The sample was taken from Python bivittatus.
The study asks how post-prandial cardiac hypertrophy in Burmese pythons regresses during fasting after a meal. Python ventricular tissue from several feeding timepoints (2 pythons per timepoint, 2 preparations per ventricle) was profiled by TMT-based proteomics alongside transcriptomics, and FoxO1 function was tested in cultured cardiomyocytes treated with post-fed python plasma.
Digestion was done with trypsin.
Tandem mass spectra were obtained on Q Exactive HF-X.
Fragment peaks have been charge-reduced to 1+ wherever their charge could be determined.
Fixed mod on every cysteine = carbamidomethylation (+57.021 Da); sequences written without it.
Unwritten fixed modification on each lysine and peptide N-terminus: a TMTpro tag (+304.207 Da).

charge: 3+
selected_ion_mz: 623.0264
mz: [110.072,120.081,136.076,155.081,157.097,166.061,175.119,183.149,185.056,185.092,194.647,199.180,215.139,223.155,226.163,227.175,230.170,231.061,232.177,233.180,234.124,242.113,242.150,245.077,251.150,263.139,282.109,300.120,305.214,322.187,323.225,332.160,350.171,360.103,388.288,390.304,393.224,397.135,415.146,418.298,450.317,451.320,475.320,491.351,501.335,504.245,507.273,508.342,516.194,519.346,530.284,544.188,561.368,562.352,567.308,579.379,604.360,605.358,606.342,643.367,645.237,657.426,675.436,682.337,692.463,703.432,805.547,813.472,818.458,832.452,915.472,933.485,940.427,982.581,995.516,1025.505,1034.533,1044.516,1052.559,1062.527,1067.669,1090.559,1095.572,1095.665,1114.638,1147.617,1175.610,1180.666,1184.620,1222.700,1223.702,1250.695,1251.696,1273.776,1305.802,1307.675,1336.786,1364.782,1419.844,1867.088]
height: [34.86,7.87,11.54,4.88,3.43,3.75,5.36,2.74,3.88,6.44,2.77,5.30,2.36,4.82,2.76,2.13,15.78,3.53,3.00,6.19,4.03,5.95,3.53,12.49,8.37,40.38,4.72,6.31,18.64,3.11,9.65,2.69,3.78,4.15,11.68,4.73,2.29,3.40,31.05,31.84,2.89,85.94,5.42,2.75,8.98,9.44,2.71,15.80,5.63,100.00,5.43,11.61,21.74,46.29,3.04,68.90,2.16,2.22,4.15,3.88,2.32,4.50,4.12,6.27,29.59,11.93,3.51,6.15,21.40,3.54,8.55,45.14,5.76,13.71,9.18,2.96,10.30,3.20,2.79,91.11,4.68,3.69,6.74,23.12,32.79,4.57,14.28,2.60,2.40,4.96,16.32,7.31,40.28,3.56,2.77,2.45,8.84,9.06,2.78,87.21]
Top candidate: LTPSDDELLQK 0.99
Modifications: only the fixed ones; Elemental formula: C70[13C]14H141N15[15N]4O27; Calculated monoisotopic mass: 1866.0595 Da; Mass error: -1.2 ppm; Matched intensity: 56%; Cleavages seen: 9 of 10; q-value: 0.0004; Protein match: NADH dehydrogenase [ubiquinone] 1 alpha subcomplex assembly factor 3 (NDUFAF3, A0A9F5IRL0); Organism: Python bivittatus; Observed mass: 1866.057 Da; Residues the ladder does not order: P3-S4
Labelled peaks: 519.346 b2; 1062.527 b7; 451.320 y1; 579.379 y2; 562.352 y2-NH3; 933.485 b6; 418.298 b1; 415.146 internal PSDD; 692.463 y3; 561.368 y2-H2O; 818.458 b5; 305.214 cleaved tag; 1175.610 b8; 245.077 internal DE; 703.432 b4; 544.188 internal PSDDE; 1034.533 a7; 501.335 b2-H2O; 915.472 b6-H2O; 185.092 internal PS; 300.120 internal PSD; 199.180 internal LL-CO; 390.304 a1; 282.109 internal PSD-H2O; 1147.617 y7-NH3; 360.103 internal DDE; 675.436 y3-NH3; 231.061 internal DD; 242.150 internal LQ; 805.547 y4; 157.097 internal PS-CO; 1044.516 b7-H2O; 226.163 y1++; 491.351 a2; 227.175 internal LL